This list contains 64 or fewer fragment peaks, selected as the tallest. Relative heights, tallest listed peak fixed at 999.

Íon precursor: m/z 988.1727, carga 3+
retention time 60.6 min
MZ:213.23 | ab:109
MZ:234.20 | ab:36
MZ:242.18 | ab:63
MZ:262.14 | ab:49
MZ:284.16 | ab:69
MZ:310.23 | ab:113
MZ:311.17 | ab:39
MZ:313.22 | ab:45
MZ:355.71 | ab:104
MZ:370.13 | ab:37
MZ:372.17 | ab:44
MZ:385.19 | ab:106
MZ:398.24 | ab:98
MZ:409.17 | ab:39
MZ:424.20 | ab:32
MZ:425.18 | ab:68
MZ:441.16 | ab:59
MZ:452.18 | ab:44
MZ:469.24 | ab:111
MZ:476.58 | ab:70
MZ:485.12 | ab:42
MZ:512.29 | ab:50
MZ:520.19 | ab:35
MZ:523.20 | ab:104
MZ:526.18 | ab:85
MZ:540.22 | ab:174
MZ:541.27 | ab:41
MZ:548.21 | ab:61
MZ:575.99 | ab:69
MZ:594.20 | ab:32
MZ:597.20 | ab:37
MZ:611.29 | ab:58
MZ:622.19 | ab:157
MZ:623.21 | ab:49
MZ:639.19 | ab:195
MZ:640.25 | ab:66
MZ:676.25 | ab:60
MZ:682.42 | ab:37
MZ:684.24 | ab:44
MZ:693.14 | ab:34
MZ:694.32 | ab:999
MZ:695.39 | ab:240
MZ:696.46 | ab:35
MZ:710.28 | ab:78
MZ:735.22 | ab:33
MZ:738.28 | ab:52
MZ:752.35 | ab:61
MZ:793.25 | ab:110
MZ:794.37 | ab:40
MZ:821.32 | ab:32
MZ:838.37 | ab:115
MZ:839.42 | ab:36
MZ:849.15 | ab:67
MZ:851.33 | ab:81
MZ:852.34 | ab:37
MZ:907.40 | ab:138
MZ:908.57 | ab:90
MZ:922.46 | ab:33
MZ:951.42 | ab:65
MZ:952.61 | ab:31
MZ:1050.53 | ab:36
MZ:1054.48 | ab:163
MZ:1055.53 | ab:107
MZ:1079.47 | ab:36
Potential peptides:
1. VIPDANAAVAQLQAGDINFFNVPATDYK (0.90)
Elemental formula: C134H204N34O42
Error: +3.0 ppm
Share of listed intensity explained: 46%
From protein: Oligopeptide-binding protein AppA (appA, P42061)
Position in protein: 244-271
Taxon: Bacillus subtilis
Stretches of unproven order: V1-A8, L12-F19, T25-K28
Ion assignments: y6+ = 694.32, y6+ 13C = 695.39, y9+ = 1054.48, y8+ = 907.40, y2+ or b3+ = 310.23, y7+ = 793.25, b2+ or y3++ = 213.23, y9+ 13C = 1055.53, y8+ 13C = 908.57, y4+ = 526.18, b9+ = 851.33, b8+ = 752.35, y6-H2O+ = 676.25, y7+ 13C = 794.37, y5+ = 597.20, b9+ 13C = 852.34, b11+ = 1050.53, b10+ = 922.46

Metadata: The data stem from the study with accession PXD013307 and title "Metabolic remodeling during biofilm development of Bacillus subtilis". The sample comes from Bacillus subtilis subsp. subtilis NCIB 3610 = ATCC 6051 = DSM 10. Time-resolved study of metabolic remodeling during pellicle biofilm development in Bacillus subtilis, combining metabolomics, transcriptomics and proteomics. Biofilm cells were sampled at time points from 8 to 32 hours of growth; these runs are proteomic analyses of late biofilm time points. Experimental condition: strain: NCIB 3610; material: pellicle biofilm cells; time: 28 h. The digest was prepared with trypsin. Which fragmentation method? HCD. MS2 resolution: low (0.5 m/z tolerance).